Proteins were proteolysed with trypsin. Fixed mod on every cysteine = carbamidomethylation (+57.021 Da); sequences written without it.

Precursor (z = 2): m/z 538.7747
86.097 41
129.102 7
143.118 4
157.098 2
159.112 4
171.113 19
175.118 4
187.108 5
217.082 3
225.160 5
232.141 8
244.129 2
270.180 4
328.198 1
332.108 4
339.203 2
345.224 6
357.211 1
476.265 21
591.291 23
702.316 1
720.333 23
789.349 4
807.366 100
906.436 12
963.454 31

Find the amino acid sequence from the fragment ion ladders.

Precursor record: m/z 538.7747 | charge 2+ | neutral mass 1075.535 Da.

y series (read from the C-terminus; start 19.018, water plus a proton):
y1 175.118: +156.100 = R
y2 232.141: +57.023 = G
y3 345.224: +113.083 = L/I
y4 476.265: +131.041 = M
y5 591.291: +115.026 = D
y6 720.333: +129.042 = E
y7 807.366: +87.033 = S
y8 906.436: +99.070 = V
y9 963.454: +57.018 = G
Step from the final y ion to the whole peptide (MH+): 113.09 = L/I

b series, N-terminal end first, starting from the mass of a proton (1.007):
b2 171.113: +170.106 = perhaps A + V, or G + L/I (order unknown)
b3 270.180: +99.067 = V
b4 357.211: +87.031 = S

The matching peptide is LGVSEDMLGR; 1075.533 Da is its calculated mass. Note that the steps do not separate L from I.

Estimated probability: 99%
Peak identities: 86.097 is imm L/I | 129.102 is internal GV-28 | 143.118 is a2 | 157.098 is internal GV | 159.112 is internal VS-28 | 171.113 is b2 | 175.118 is y1 | 187.108 is internal VS | 217.082 is internal SE | 232.141 is y2 | 244.129 is internal GVS | 270.180 is b3 | 328.198 is y3-17 | 332.108 is internal SED | 339.203 is b4-18 | 345.224 is y3 | 357.211 is b4 | 476.265 is y4 | 591.291 is y5 | 702.316 is y6-18 | 720.333 is y6 | 789.349 is y7-18 | 807.366 is y7 | 906.436 is y8 | 963.454 is y9